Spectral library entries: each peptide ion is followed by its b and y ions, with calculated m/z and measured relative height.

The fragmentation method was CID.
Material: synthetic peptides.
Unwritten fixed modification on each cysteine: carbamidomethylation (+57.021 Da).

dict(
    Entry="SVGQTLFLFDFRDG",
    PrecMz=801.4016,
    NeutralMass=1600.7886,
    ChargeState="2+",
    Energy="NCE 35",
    data=[(1415.695, 90, "y12"), (1358.674, 20, "y11"), (1255.636, 70, "b11"), (1230.615, 260, "y10"), (1129.568, 260, "y9"), (1108.567, 210, "b10"), (1016.484, 999, "y8"), (993.540, 170, "b9"), (869.415, 639, "y7"), (846.472, 120, "b8"), (763.886, 220, "b13 2+"), (757.886, 60, "y13 2+"), (756.331, 919, "y6"), (733.388, 110, "b7"), (708.351, 350, "y12 2+"), (706.372, 529, "b12 2+"), (679.841, 190, "y11 2+"), (615.811, 30, "y10 2+"), (609.263, 589, "y5"), (586.320, 140, "b6"), (565.287, 40, "y9 2+"), (494.236, 340, "y4"), (473.235, 50, "b5"), (435.211, 10, "y7 2+"), (372.188, 40, "b4"), (347.167, 110, "y3")]
)

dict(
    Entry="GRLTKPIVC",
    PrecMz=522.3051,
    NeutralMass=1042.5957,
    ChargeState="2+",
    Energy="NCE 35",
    data=[(865.562, 348, "b8"), (830.480, 87, "y7"), (766.493, 565, "b7"), (556.357, 521, "b5"), (488.254, 261, "y4"), (433.285, 999, "b8 2+"), (428.262, 174, "b4"), (383.750, 174, "b7 2+"), (327.214, 43, "b3"), (278.117, 391, "y2"), (179.048, 261, "y1")]
)

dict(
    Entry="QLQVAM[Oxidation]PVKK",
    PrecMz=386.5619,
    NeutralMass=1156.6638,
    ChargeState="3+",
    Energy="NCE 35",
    data=[(618.364, 125, "y5"), (515.310, 83, "y9 2+"), (506.286, 83, "b9 2+"), (471.329, 833, "y4"), (469.277, 42, "b4"), (458.768, 458, "y8 2+"), (394.739, 416, "y7 2+"), (374.276, 333, "y3"), (370.208, 83, "b3"), (345.204, 999, "y6 2+"), (309.686, 291, "y5 2+"), (242.150, 42, "b2"), (236.168, 125, "y4 2+"), (147.113, 42, "y1")]
)

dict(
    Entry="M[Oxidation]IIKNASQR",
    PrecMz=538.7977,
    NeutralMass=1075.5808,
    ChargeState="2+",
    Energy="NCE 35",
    data=[(816.469, 818, "y7"), (703.385, 999, "y6"), (575.290, 999, "y5"), (502.306, 91, "b4"), (465.280, 182, "y8 2+"), (461.247, 545, "y4"), (408.738, 545, "y7 2+"), (390.210, 182, "y3"), (374.211, 545, "b3"), (352.196, 182, "y6 2+"), (261.127, 272, "b2")]
)

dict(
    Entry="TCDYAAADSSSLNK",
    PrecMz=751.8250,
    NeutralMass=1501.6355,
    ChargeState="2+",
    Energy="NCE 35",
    data=[(1356.537, 60, "b13"), (1242.494, 260, "b12"), (1241.564, 470, "y12"), (1129.410, 20, "b11"), (1126.537, 230, "y11"), (1042.378, 60, "b10"), (963.474, 649, "y10"), (955.346, 60, "b9"), (892.437, 999, "y9"), (868.314, 150, "b8"), (821.400, 779, "y8"), (701.301, 50, "y13 2+"), (682.250, 260, "b6"), (635.336, 350, "y6"), (611.213, 300, "b5"), (548.304, 130, "y5"), (540.176, 170, "b4"), (461.272, 150, "y4"), (377.113, 220, "b3"), (374.240, 40, "y3"), (262.086, 110, "b2"), (261.156, 70, "y2")]
)

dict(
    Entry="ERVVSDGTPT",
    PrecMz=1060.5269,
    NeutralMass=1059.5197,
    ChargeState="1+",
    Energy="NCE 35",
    data=[(941.469, 50, "b9"), (931.484, 190, "y9"), (844.416, 50, "b8"), (743.368, 20, "b7"), (686.347, 999, "b6"), (571.320, 20, "b5"), (484.288, 10, "b4")]
)

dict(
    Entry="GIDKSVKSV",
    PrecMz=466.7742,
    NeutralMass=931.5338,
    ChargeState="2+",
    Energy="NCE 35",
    data=[(815.462, 30, "b8"), (762.436, 579, "y7"), (728.430, 999, "b7"), (647.409, 240, "y6"), (600.335, 579, "b6"), (519.314, 360, "y5"), (501.267, 130, "b5"), (438.263, 60, "y8 2+"), (432.282, 90, "y4"), (414.235, 130, "b4"), (408.235, 929, "b8 2+"), (381.721, 549, "y7 2+"), (364.719, 90, "b7 2+"), (333.213, 180, "y3"), (324.208, 120, "y6 2+"), (286.140, 100, "b3"), (205.118, 579, "y2"), (171.113, 180, "b2")]
)